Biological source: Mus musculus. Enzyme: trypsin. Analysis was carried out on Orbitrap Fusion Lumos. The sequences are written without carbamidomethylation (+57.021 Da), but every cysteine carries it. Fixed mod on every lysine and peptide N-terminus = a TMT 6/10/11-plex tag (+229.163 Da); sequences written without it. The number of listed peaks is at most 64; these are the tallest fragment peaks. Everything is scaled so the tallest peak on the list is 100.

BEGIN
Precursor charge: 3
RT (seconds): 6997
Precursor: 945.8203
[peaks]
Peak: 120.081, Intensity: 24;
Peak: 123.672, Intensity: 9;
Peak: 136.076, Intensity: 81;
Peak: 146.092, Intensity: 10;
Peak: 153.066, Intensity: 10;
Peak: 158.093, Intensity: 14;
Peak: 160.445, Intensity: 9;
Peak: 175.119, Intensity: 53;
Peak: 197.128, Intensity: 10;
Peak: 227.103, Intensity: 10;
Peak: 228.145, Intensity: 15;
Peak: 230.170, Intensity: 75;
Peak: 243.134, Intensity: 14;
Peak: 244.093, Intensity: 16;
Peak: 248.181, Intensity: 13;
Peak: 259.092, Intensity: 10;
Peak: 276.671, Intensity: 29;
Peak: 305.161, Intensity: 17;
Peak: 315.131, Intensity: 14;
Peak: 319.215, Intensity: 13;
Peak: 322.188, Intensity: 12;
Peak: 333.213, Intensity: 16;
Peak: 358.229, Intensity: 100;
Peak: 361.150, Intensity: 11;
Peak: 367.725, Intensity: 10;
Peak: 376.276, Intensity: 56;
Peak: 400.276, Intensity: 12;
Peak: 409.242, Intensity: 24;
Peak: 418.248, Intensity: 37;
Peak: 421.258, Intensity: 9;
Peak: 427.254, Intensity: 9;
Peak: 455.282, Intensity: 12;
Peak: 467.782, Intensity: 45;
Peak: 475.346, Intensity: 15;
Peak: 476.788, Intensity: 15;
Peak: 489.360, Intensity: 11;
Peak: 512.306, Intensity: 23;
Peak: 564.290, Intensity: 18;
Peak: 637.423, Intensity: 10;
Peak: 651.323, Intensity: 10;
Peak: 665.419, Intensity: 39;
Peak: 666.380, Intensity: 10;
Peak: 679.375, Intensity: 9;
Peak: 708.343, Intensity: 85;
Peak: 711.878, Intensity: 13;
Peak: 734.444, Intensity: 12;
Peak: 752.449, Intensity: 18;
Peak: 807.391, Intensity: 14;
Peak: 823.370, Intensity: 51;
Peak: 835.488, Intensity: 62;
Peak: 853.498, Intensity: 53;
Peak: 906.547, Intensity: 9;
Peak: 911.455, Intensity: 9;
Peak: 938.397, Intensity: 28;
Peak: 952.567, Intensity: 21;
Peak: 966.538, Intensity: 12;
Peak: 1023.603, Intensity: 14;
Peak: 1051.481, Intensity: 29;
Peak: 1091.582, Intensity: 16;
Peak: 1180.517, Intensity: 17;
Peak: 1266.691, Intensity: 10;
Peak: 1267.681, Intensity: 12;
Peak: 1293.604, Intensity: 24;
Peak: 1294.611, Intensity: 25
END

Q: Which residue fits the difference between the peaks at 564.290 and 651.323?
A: Between the peaks lies a gap of 87.033, matching serine (S), for which the residue mass is 87.032.

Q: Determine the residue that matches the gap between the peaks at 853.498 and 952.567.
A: The residue mass of valine (V) is 99.068, which matches the gap of 99.069.

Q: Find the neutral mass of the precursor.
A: 2834.439 Da, from (m/z − 1.00728) × 3.

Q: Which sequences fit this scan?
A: QPPLSTVAADGYILELDDGSGGQFR, probability 99%

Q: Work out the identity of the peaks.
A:
imm. F: 120.081
imm. Y: 136.076
y1-NH3: 158.093
y1: 175.119
whole tag: 230.170
internal LE: 243.134
internal ADG: 244.093
y2-NH3: 305.161
internal AADG: 315.131
y2: 322.188
b1: 358.229
b2: 455.282
y5: 564.290
a4: 637.423
y6: 651.323
b4: 665.419
y7: 708.343
b5-H2O: 734.444
b5: 752.449
y8: 823.370
b6-H2O: 835.488
b6: 853.498
y9: 938.397
b7: 952.567
b8: 1023.603
y10: 1051.481
y11: 1180.517
b11: 1266.691
y12: 1293.604
y12 iso1: 1294.611